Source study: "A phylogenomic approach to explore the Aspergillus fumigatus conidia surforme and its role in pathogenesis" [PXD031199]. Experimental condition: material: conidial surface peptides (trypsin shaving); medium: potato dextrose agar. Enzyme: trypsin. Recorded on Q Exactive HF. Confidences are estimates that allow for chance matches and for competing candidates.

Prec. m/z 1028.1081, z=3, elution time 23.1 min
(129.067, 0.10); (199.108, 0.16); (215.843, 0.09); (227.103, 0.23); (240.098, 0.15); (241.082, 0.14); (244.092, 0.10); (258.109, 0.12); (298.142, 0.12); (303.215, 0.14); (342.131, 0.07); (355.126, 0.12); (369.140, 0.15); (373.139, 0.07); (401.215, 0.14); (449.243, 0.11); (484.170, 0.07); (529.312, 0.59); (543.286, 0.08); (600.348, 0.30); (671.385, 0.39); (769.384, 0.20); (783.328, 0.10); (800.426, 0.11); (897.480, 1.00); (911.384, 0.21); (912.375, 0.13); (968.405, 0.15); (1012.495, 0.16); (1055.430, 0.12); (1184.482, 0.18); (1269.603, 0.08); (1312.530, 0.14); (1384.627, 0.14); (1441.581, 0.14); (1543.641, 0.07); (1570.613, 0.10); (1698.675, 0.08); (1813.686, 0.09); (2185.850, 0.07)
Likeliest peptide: [Gln->pyro-Glu]-QEQEREQGSEQEEQDEQDPEAAPERK
Reliability: 99%
PTMs: cyclisation to pyroglutamate on the N-terminus
Formula: C122H188N38O56
Precursor error: -0.2 ppm
Bonds covered: 19 of 25
Precursor neutral mass: 3081.302 Da
Residues the ladder does not order: Q1-E2, E4-E6, E16-Q17, P23-E24, R25-K26
Peak annotations:
(129.067, 0.10) <unassigned>; (199.108, 0.16) <int. PE-CO>; (215.843, 0.09) <unassigned>; (227.103, 0.23) <int. PE>; (240.098, 0.15) <int. EQ-H2O>; (241.082, 0.14) <b2>; (244.092, 0.10) <int. QD>; (258.109, 0.12) <int. EQ>; (298.142, 0.12) <int. PEA>; (303.215, 0.14) <y2>; (342.131, 0.07) <int. DPE>; (355.126, 0.12) <unassigned>; (369.140, 0.15) <b3>; (373.139, 0.07) <unassigned>; (401.215, 0.14) <unassigned>; (449.243, 0.11) <y8^2>; (484.170, 0.07) <unassigned>; (529.312, 0.59) <y4>; (543.286, 0.08) <unassigned>; (600.348, 0.30) <y5>; (671.385, 0.39) <y6>; (769.384, 0.20) <unassigned>; (783.328, 0.10) <b6>; (800.426, 0.11) <y7>; (897.480, 1.00) <y8>; (911.384, 0.21) <b7>; (912.375, 0.13) <unassigned>; (968.405, 0.15) <b8>; (1012.495, 0.16) <y9>; (1055.430, 0.12) <b9>; (1184.482, 0.18) <b10>; (1269.603, 0.08) <y11>; (1312.530, 0.14) <b11>; (1384.627, 0.14) <y12>; (1441.581, 0.14) <b12>; (1543.641, 0.07) <unassigned>; (1570.613, 0.10) <b13>; (1698.675, 0.08) <b14>; (1813.686, 0.09) <b15>; (2185.850, 0.07) <b18>